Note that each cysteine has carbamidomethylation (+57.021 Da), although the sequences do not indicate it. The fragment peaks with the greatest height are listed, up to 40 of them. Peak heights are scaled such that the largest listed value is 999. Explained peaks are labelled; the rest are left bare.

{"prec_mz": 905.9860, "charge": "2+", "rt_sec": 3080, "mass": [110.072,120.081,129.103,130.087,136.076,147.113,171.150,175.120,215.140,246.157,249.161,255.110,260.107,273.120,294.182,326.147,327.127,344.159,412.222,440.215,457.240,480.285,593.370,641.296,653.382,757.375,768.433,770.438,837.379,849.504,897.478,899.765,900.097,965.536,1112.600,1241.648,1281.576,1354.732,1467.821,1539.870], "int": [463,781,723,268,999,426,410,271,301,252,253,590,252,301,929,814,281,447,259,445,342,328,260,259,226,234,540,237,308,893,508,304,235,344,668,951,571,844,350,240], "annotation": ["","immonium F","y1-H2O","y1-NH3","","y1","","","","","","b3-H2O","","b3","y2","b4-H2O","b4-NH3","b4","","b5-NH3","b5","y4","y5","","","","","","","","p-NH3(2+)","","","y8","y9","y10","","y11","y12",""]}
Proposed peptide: NGTALLEFDKELSVFK
Confidence: 0.99
Could also be: none in contention
Modified residues: none | Molecular formula: C83H131N19O26 | Theoretical neutral mass: 1809.9513 Da | Explained intensity: 59% | Source protein: Inositol polyphosphate-5-phosphatase A (INPP5A, Q14642) | Species: Homo sapiens | Order taken from the database: N1-T3, D9-E11, S13-V14

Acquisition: Source species: Homo sapiens. Ions fragmented via HCD.